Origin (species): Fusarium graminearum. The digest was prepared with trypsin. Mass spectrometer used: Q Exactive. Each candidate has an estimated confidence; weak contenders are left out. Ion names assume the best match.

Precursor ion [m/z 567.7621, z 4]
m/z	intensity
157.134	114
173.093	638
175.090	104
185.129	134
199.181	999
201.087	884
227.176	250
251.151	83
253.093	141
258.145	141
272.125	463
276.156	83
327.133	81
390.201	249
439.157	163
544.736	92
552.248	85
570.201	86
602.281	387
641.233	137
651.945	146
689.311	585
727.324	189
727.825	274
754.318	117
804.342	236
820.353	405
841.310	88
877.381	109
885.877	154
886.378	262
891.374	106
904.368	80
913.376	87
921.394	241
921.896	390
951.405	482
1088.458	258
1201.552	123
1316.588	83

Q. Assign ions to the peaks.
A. 276.16 is y2 | 390.20 is y3 | 602.28 is y5 | 689.31 is y6 | 804.34 is y7 | 951.41 is y8 | 1088.46 is y9 | 544.74 is y9²⁺ | 1201.55 is y10 | 1316.59 is y11 | 727.32 is y12²⁺ | 820.35 is y14²⁺ | 885.88 is y15²⁺ | 921.39 is y16²⁺ | 227.18 is b2 | 258.15 is y2-H2O | 199.18 is a2 | 157.13 is internal IA-CO | 173.09 is internal AE-CO | 185.13 is internal IA | 201.09 is internal AE | 251.15 is internal LH | 253.09 is internal HD | 272.13 is internal AEA | 327.13 is internal PDN | 439.16 is internal GEHD | 727.83 is y12²⁺ iso1 | 886.38 is y15²⁺ iso1 | 921.90 is y16²⁺ iso1

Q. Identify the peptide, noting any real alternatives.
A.
#1 IIAEAMGEHDLHFDSPDNEK - 0.99

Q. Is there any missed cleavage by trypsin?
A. Count: 0.

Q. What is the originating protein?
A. Guanine nucleotide-binding protein alpha-2 subunit (FUG_LOCUS179026, A0A2H3GLZ1, Gibberella zeae), residues 83 to 102.

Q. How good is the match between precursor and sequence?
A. Using the theoretical m/z of 567.7614, one obtains an error of +1.2 ppm.

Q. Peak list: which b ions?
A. b2.